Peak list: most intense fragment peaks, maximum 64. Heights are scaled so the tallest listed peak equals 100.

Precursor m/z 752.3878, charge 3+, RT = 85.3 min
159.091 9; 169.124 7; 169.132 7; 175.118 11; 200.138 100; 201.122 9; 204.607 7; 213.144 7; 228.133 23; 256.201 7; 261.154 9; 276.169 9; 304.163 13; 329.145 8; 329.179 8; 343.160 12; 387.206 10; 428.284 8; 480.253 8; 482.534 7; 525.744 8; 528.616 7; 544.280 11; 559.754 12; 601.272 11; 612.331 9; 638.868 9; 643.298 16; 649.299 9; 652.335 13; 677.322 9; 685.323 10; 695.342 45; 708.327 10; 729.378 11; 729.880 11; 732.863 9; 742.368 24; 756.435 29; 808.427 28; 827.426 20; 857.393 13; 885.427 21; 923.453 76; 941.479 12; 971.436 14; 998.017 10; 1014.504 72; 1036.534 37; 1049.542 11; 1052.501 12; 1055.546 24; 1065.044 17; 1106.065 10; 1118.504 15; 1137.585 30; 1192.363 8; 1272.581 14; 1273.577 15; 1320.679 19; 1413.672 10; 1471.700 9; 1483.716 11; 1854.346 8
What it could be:
#1 [Carbamidomethyl]-AVDDLNLHSYSNLPIWVNK [0.35]
Precursor neutral mass: 2254.142 Da
Peak identities:
159.091 9 imm(W); 169.124 7 unassigned; 169.132 7 unassigned; 175.118 11 unassigned; 200.138 100 a2; 201.122 9 unassigned; 204.607 7 unassigned; 213.144 7 unassigned; 228.133 23 b2; 256.201 7 unassigned; 261.154 9 y2; 276.169 9 unassigned; 304.163 13 unassigned; 329.145 8 unassigned; 329.179 8 unassigned; 343.160 12 b3; 387.206 10 unassigned; 428.284 8 unassigned; 480.253 8 unassigned; 482.534 7 unassigned; 525.744 8 unassigned; 528.616 7 unassigned; 544.280 11 unassigned; 559.754 12 unassigned; 601.272 11 unassigned; 612.331 9 unassigned; 638.868 9 unassigned; 643.298 16 unassigned; 649.299 9 unassigned; 652.335 13 y11-NH3++; 677.322 9 unassigned; 685.323 10 b6; 695.342 45 unassigned; 708.327 10 unassigned; 729.378 11 y12++; 729.880 11 y12++ 13C; 732.863 9 unassigned; 742.368 24 unassigned; 756.435 29 y6; 808.427 28 unassigned; 827.426 20 unassigned; 857.393 13 unassigned; 885.427 21 unassigned; 923.453 76 unassigned; 941.479 12 unassigned; 971.436 14 unassigned; 998.017 10 unassigned; 1014.504 72 y17++; 1036.534 37 unassigned; 1049.542 11 unassigned; 1052.501 12 unassigned; 1055.546 24 unassigned; 1065.044 17 unassigned; 1106.065 10 unassigned; 1118.504 15 unassigned; 1137.585 30 unassigned; 1192.363 8 unassigned; 1272.581 14 b11; 1273.577 15 b11 13C; 1320.679 19 y11; 1413.672 10 unassigned; 1471.700 9 unassigned; 1483.716 11 unassigned; 1854.346 8 unassigned

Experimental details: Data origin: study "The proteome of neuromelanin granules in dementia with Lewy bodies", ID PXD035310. This sample is of Homo sapiens origin. The peptides come from proteins digested with trypsin. Spectra were recorded on Orbitrap Fusion Lumos using HCD fragmentation.